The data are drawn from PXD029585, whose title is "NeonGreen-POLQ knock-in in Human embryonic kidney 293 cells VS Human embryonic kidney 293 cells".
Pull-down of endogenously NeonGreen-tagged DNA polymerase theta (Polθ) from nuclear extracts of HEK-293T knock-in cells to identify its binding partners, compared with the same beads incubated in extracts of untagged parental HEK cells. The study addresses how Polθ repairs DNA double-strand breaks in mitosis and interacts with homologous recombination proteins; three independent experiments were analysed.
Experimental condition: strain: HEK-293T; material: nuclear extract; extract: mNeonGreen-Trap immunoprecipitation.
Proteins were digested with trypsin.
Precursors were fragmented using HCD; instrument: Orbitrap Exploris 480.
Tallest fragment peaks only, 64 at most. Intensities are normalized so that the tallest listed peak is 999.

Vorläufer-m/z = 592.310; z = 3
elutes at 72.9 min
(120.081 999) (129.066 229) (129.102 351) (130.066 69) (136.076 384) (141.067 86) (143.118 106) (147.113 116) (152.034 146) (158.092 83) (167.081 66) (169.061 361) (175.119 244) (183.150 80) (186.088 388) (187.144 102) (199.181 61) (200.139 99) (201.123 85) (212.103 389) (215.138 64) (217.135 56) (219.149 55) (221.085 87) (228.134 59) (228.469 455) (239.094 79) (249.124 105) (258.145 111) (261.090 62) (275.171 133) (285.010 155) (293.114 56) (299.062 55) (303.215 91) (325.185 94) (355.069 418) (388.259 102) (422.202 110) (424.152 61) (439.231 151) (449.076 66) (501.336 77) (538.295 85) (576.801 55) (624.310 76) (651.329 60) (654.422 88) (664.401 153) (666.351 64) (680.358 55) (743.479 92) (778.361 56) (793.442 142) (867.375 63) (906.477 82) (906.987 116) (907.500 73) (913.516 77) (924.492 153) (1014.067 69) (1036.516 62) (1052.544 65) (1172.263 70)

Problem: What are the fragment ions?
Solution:
- 147.113: y1+ +K
- 275.171: y2+ +Q
- 388.259: y3+ +L
- 501.336: y4+ +L
- 664.401: y5+ +Y
- 793.442: y6+ +E
- 924.492: y7+ +M
- 1052.544: y8+ +Q
- 186.088: b2+ +GQ
- 624.310: b6+
- 129.102: y1-H2O+
- 258.145: y2-NH3+
- 906.477: y7-H2O+
- 169.061: b2-NH3+
- 158.092: a2+
- 325.185: int PNL
- 424.152: int MEY
- 439.231: int PNLN
- 538.295: int PNLNV
- 136.076: immonium Y

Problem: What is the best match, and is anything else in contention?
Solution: GQPNLNVQMEYLLQK (0.99)

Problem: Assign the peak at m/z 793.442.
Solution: That peak, m/z 793.442, is y6+: the last 6 residues (EYLLQK), charge 1+.

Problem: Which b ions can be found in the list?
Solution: b2 and b6.

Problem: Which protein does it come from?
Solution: Thyroid transcription factor 1-associated protein 26 (CCDC59, Q9P031), residues 222 to 236.

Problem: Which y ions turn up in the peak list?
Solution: y1, y2, y3, y4, y5, y6, y7 and y8.